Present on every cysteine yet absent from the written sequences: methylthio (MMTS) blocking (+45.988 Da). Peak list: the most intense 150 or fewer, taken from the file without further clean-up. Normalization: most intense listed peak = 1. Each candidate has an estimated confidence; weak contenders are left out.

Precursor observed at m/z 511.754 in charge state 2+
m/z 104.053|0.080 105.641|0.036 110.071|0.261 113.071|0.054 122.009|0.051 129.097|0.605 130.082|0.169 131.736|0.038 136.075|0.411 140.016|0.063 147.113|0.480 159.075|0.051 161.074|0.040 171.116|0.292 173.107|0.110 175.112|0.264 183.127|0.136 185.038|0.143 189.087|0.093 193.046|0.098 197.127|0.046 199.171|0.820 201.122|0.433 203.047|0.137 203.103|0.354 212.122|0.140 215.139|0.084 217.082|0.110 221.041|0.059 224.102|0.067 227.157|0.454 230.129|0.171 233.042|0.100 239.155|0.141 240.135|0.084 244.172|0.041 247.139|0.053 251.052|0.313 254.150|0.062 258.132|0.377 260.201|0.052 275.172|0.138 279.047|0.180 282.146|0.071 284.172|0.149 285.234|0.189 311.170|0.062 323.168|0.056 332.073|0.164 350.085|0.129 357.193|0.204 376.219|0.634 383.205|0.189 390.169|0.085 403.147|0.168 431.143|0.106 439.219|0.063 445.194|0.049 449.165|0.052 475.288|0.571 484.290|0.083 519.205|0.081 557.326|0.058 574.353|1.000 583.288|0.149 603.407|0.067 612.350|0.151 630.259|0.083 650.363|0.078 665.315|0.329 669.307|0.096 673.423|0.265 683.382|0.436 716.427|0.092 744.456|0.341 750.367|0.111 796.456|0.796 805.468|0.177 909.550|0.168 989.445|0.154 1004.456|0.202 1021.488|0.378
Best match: ECAVVVTQK (very high, 99%)
Formula: C42H75N11O14S2 | Matched intensity: 27% | Bonds covered: 7 of 8 | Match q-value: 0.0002 | Observed mass: 1021.493 Da | Order not fixed by the main ion series: E1-C2
Fragment ions: 574.353 -> y(5); 376.219 -> y(3); 475.288 -> y(4); 147.113 -> y(1); 744.456 -> y(7); 251.052 -> a(2); 673.423 -> y(6); 279.047 -> b(2); 332.073 -> b(3)-H2O; 275.172 -> y(2); 350.085 -> b(3); 431.143 -> b(4)-H2O; 557.326 -> y(5)-NH3

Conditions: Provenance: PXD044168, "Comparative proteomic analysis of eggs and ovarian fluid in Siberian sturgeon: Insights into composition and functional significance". Organism(s): Acipenser baerii. Peptides were generated by digestion with trypsin. Which instrument? Orbitrap Exploris 480.